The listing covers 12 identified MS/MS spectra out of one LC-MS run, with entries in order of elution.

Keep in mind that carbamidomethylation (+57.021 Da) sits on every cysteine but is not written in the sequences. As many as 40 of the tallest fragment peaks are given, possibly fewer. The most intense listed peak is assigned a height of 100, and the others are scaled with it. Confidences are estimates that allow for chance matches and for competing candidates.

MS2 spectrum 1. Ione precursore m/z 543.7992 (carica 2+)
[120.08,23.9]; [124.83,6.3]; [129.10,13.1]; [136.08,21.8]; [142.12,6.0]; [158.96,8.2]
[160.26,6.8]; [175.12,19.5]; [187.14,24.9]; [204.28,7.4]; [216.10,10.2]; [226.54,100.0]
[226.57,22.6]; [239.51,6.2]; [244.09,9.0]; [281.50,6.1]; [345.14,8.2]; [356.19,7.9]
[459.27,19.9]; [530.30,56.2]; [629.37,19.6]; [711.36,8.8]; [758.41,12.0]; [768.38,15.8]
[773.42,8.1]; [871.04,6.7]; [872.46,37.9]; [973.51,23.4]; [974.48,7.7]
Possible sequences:
  ITNEVAGINR [0.99]
Calculated mass: 1085.5829 Da
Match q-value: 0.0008
Fragment assignments:
ion	m/z
y(1)	175.12
y(4)	459.27
y(5)	530.30
y(6)	629.37
y(7)	758.41
y(8)	872.46
y(9)	973.51
a(2)	187.14
int TN	216.10

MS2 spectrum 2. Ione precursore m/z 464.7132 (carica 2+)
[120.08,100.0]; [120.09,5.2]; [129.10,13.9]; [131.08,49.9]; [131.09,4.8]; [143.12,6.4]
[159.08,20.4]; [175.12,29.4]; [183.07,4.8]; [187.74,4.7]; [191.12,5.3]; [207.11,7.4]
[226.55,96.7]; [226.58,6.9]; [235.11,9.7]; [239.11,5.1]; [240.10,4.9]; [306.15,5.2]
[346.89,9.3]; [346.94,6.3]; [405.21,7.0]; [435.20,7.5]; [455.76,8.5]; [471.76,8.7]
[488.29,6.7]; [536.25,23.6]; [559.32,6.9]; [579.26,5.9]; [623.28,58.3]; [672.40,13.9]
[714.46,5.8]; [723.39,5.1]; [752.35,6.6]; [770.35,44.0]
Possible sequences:
  SAFSMTER [0.99]
Calculated mass: 927.4120 Da
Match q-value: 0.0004
Fragment assignments:
ion	m/z
y(1)	175.12
y(3)	405.21
y(4)	536.25
y(5)	623.28
y(6)	770.35
b(2)	159.08
b(3)	306.15
y(6)-H2O	752.35
a(2)	131.08
int FS-CO	207.11
int FS	235.11
immonium F	120.08

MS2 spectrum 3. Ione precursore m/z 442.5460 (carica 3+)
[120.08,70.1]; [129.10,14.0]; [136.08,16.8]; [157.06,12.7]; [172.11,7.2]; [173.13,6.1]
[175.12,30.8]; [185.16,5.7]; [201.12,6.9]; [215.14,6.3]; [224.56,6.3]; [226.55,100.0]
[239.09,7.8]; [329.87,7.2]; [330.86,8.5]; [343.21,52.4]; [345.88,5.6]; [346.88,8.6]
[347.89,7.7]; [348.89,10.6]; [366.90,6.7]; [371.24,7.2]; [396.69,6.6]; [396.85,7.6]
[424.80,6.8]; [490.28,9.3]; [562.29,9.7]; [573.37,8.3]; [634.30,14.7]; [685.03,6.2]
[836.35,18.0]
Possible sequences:
  SDFRDTNFPAR [0.90]
Calculated mass: 1324.6160 Da
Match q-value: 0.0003
Fragment assignments:
ion	m/z
y(1)	175.12
y(3)	343.21
y(3)^2	172.11
y(4)	490.28
b(7)	836.35
immonium F	120.08

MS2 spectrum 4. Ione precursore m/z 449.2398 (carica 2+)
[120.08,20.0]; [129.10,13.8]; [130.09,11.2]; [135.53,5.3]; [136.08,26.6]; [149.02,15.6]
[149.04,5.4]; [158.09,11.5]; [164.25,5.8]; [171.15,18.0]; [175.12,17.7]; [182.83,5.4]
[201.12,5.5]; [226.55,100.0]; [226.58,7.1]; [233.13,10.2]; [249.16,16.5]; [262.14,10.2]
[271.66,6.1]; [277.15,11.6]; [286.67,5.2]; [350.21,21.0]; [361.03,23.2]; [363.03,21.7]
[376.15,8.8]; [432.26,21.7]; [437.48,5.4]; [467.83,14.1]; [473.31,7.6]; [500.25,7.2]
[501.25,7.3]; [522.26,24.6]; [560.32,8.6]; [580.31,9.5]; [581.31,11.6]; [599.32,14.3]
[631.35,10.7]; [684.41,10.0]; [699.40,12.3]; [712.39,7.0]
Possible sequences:
  IYVPYDK [0.85]
Calculated mass: 896.4644 Da
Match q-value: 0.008
Fragment assignments:
ion	m/z
y(2)	262.14
y(4)	522.26
b(2)	277.15
y(1)-H2O	129.10
y(1)-NH3	130.09
a(2)	249.16
immonium Y	136.08
Probably mixed in: IDRDVLAQSGIR, 3+, precursor 448.25. Ions: y(1) 175.12, y(4) 432.26, b(4) 500.25, y(5) 560.32, y(6) 631.35, b(6) 712.39

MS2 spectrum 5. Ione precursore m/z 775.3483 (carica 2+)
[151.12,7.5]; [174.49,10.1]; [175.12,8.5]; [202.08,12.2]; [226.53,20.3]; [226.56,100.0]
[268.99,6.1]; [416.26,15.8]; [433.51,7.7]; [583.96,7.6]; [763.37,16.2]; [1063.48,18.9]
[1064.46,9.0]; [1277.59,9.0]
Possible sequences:
  SNADVDANPDAAFSR [0.90]
Calculated mass: 1548.6805 Da
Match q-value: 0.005
Fragment assignments:
ion	m/z
y(1)	175.12
y(7)	763.37
y(10)	1063.48
y(12)	1277.59
b(2)	202.08

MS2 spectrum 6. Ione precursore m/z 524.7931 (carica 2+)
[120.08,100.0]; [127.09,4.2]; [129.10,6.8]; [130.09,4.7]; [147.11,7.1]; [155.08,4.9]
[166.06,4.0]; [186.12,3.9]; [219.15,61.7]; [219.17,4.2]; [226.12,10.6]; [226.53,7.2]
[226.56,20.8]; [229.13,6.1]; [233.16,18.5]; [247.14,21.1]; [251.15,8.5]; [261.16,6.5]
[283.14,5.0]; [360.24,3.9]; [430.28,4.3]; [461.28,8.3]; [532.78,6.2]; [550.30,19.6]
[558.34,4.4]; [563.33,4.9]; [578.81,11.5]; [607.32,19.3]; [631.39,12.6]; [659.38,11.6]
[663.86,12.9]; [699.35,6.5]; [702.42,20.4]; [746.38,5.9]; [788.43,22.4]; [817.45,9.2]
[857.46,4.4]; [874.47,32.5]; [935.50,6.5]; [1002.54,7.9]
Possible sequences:
  LFETQAIAR [0.99]
Calculated mass: 1047.5713 Da
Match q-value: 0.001
Fragment assignments:
ion	m/z
y(4)	430.28
y(5)	558.34
y(6)	659.38
y(7)	788.43
y(8)	935.50
b(2)	261.16
b(8)	874.47
y(2)-NH3	229.13
a(2)	233.16
immonium F	120.08

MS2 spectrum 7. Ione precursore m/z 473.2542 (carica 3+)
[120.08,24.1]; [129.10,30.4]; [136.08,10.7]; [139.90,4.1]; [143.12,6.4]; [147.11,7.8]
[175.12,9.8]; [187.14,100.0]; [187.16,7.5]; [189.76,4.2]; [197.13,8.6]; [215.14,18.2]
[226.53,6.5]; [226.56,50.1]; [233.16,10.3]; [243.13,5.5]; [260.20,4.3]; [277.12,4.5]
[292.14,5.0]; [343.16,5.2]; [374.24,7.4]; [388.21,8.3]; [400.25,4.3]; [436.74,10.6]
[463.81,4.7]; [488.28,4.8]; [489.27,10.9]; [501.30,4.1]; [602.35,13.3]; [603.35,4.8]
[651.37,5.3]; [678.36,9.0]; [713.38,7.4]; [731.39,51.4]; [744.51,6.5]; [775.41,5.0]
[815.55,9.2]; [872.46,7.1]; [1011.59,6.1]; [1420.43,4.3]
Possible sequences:
  LFEGVPPPYDRK [0.90]
Calculated mass: 1416.7402 Da
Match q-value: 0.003
Fragment assignments:
ion	m/z
y(1)	147.11
y(5)	678.36
y(6)	775.41
y(6)^2	388.21
y(7)	872.46
y(7)^2	436.74
y(1)-H2O	129.10
a(2)	233.16
immonium F	120.08
immonium Y	136.08

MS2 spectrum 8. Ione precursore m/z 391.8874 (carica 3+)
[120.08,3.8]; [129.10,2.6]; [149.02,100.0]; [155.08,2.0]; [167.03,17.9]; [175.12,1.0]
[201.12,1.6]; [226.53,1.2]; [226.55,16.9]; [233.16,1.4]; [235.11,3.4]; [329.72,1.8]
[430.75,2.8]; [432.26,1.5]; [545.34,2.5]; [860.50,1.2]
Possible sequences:
  EAISDLLEKR [0.90]
Calculated mass: 1172.6401 Da
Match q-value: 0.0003
Fragment assignments:
ion	m/z
y(1)	175.12
y(3)	432.26
y(4)	545.34
y(5)^2	329.72
y(7)^2	430.75

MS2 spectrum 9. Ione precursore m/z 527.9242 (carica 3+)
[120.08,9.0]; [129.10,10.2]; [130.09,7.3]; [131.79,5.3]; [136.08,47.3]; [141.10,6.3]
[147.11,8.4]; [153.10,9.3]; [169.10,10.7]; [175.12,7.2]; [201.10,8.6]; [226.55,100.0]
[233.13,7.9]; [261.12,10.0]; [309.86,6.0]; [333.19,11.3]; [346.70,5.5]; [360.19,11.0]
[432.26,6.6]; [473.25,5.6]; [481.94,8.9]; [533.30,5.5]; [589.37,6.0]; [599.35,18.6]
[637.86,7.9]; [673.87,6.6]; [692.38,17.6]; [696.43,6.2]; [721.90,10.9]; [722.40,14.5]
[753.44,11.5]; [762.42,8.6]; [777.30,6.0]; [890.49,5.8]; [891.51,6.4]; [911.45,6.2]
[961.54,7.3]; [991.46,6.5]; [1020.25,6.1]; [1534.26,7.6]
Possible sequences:
  NCDKQMLPYVWK [0.90]
Calculated mass: 1580.7480 Da
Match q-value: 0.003
Fragment assignments:
ion	m/z
y(1)	147.11
y(2)	333.19
y(3)	432.26
y(5)	692.38
y(5)^2	346.70
b(6)	777.30
y(1)-H2O	129.10
y(1)-NH3	130.09
int PYV	360.19
immonium Y	136.08

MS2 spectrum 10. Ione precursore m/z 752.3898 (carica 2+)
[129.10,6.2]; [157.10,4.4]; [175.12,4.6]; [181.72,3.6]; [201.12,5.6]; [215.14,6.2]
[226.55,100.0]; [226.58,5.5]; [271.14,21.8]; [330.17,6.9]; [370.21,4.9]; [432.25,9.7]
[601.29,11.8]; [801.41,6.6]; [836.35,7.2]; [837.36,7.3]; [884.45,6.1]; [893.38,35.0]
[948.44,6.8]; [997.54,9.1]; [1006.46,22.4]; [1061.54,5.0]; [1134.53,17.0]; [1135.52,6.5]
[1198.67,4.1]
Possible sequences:
  IESILM(ox)SLPEEAR [0.90]
Calculated mass: 1502.7650 Da
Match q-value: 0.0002
Fragment assignments:
ion	m/z
y(1)	175.12
y(5)	601.29
y(7)	801.41
y(8)	948.44
y(9)	1061.54
b(3)	330.17
y(8)-CH4SO	884.45
a(2)	215.14
Probably mixed in: GVNVQLGPMMNMGR, 2+, precursor 752.37. Ions: b(2) 157.10, b(3) 271.14, b(4) 370.21, y(8) 893.38, y(9) 1006.46

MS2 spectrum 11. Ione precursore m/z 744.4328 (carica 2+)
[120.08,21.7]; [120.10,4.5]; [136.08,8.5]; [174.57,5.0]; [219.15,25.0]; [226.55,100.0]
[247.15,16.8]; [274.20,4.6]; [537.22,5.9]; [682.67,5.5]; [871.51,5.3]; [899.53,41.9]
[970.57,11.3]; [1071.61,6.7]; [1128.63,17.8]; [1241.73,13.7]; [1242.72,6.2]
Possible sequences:
  FVLGTAPLAIATTGR [0.90]
Calculated mass: 1486.8508 Da
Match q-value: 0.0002
Fragment assignments:
ion	m/z
y(9)	899.53
y(10)	970.57
y(11)	1071.61
y(12)	1128.63
y(13)	1241.73
b(2)	247.15
a(2)	219.15
immonium F	120.08

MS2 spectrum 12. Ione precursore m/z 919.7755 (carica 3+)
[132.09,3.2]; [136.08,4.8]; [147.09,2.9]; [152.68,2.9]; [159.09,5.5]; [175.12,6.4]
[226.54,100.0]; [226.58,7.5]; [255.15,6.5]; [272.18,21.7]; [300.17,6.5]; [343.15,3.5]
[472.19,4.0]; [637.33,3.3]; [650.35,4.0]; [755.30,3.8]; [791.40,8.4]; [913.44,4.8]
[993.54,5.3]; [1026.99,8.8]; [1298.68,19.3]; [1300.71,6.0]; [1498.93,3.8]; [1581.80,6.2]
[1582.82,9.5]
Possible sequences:
  WIAGYNPMNEPADPAHSGLVALYDR [0.90]
Calculated mass: 2756.3017 Da
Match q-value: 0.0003
Fragment assignments:
ion	m/z
y(1)	175.12
y(5)	637.33
y(9)	993.54
y(12)	1298.68
y(15)	1581.80
y(15)^2	791.40
y(19)^2	1026.99
b(2)	300.17
a(2)	272.18
int NPM	343.15
int PMNE	472.19
immonium Y	136.08
immonium W	159.09
y(15) M+1	1582.82

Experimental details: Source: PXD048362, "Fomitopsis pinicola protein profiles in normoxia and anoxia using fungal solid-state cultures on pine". Organism(s): Fomitopsis pinicola. Digestion protease: trypsin. Acquired on Orbitrap Exploris 480.